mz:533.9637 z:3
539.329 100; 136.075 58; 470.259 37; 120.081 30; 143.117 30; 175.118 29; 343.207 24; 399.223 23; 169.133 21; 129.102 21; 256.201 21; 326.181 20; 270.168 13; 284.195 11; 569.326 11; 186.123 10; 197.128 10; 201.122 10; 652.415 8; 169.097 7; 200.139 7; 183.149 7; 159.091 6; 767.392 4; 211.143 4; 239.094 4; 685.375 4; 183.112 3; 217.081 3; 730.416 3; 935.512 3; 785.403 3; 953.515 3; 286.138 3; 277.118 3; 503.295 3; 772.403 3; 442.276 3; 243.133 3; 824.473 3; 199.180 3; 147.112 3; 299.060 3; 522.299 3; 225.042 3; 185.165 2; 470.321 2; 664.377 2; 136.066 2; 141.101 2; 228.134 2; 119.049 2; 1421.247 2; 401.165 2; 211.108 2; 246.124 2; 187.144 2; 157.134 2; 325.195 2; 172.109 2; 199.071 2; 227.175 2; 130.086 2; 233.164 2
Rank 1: [Carbamidomethyl]-LLDAVDTYIPVPAR
Confidence: likely, 75%
Lower-ranked matches: something else, unlikely, 25%
Precursor neutral mass: 1598.869 Da
What each peak is: 175.118 = y1, 343.207 = y3, 172.109 = y3++, 442.276 = y4, 539.329 = y5, 270.168 = y5++, 652.415 = y6, 284.195 = b2, 399.223 = b3, 470.259 = b4, 569.326 = b5, 785.403 = b7, 325.195 = y3-H2O, 326.181 = y3-NH3, 522.299 = y5-NH3, 767.392 = b7-H2O, 143.117 = a1, 256.201 = a2, 141.101 = internal PA-CO, 169.097 = internal PA, 169.133 = internal PV-CO, 183.149 = internal IP-CO, 197.128 = internal PV, 199.071 = internal DT-H2O, 211.143 = internal IP, 217.081 = internal DT, 286.138 = internal DAV, 401.165 = internal DAVD, 136.075 = imm. Y

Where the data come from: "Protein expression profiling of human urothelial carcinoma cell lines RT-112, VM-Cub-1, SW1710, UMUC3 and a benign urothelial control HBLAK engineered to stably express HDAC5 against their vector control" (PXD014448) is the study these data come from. The biological material was derived from Homo sapiens. Cells lysed in urea/thiourea/CHAPS buffer, proteins stacked in acrylamide gel, in-gel trypsin digestion; label-free LC-MS on Ultimate 3000 RSLC with 2 h gradient and Q Exactive Plus, data-dependent top10; MaxQuant LFQ. Experimental condition: strain: VM-CUB-1; material: cultured cells; genotype: empty vector control; health: urothelial carcinoma; medium: DMEM GlutaMAX with 10% fetal calf serum. Digestion enzyme: trypsin. Fragmentation | HCD.